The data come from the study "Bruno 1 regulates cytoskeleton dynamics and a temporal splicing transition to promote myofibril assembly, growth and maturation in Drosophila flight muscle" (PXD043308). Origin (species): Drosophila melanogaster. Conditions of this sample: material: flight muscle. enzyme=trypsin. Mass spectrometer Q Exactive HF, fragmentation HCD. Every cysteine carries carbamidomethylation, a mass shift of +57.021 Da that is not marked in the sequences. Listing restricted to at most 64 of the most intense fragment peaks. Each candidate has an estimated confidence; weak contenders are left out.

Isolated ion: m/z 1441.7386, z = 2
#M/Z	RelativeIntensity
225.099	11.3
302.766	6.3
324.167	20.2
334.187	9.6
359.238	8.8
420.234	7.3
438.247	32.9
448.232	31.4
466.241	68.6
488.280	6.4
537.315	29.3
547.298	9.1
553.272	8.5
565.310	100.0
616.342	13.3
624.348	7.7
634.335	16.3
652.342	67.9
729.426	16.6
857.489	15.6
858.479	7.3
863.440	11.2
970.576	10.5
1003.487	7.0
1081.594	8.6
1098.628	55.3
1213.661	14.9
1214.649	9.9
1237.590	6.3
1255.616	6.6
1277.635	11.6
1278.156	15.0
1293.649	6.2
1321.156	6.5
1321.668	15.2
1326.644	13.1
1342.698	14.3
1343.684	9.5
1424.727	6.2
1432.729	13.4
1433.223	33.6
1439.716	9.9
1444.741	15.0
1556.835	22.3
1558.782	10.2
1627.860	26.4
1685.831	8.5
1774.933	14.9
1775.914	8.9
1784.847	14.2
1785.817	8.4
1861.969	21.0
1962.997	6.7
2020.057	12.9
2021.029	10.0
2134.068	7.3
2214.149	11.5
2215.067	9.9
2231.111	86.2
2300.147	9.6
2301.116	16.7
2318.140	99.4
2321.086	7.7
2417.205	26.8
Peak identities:
359.24 y3
488.28 y4
616.34 y5
729.43 y6
857.49 y7
970.58 y8
1098.63 y9
1213.66 y10
1342.70 y11
1556.84 y13
1627.86 y14
1774.93 y15
1861.97 y16
1963.00 y17
2020.06 y18
2134.07 y19
2231.11 y20
2318.14 y21
2417.21 y22
1277.64 y23(2+)
1321.16 y24(2+)
466.24 b5
565.31 b6
652.34 b7
863.44 b9
1255.62 b13
1326.64 b14
1439.72 b15
1784.85 b18
1081.59 y9-NH3
2300.15 y21-H2O
2301.12 y21-NH3
448.23 b5-H2O
547.30 b6-H2O
634.34 b7-H2O
1003.49 b11-H2O
1237.59 b13-H2O
438.25 a5
537.32 a6
624.35 a7
1432.73 precursor-H2O(2+)
1433.22 precursor-NH3(2+)
225.10 internal SH
324.17 internal VSH
1321.67 y24(2+)+i
Likeliest peptide: AAVSHVSPNGTSFALTEDQLQLQELAR
Estimated confidence: near certain
Alternative assignments: none found
Modifications: none | Chemical formula: C124H200N36O43 | Theoretical neutral mass: 2881.4570 Da | Share of listed intensity explained: 86% | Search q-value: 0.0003 | Source protein: Medium-chain specific acyl-CoA dehydrogenase, mitochondrial (Mcad, Q9VSA3) | Location: 23-49 | Species: Drosophila melanogaster | Measured neutral mass: 2881.463 Da | Stretches of unproven order: A1-V3, L25-R27